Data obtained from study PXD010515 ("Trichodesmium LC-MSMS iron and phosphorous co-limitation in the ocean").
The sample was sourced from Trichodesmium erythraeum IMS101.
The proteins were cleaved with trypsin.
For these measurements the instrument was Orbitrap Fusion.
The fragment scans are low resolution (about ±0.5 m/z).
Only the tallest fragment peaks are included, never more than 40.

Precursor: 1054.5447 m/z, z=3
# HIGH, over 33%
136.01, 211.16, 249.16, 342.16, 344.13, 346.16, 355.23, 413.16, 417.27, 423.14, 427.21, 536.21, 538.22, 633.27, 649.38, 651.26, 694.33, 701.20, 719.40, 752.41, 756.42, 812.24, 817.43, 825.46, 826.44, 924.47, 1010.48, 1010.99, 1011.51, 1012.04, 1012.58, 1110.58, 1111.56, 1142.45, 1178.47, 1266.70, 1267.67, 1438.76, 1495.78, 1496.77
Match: IYSGDDYLTLPLMAIGGN(deam)GVVSVASHLVGNK, probability 0.75
Matched peaks: {"y4+": 417.27, "y8+": 825.46, "y9+": 924.47, "y10+": 1011.51, "y11+": 1110.58, "y13+": 1266.70, "y15+": 1438.76, "y16+": 1495.78, "y21++": 1010.99, "b5+": 536.21, "b6+": 651.26, "y6-H2O+": 649.38, "b3-H2O+": 346.16, "b6-H2O+": 633.27, "a2+": 249.16, "imm(Y)": 136.01, "y8+ iso1": 826.44, "y11+ iso1": 1111.56, "y13+ iso1": 1267.67, "y16+ iso1": 1496.77}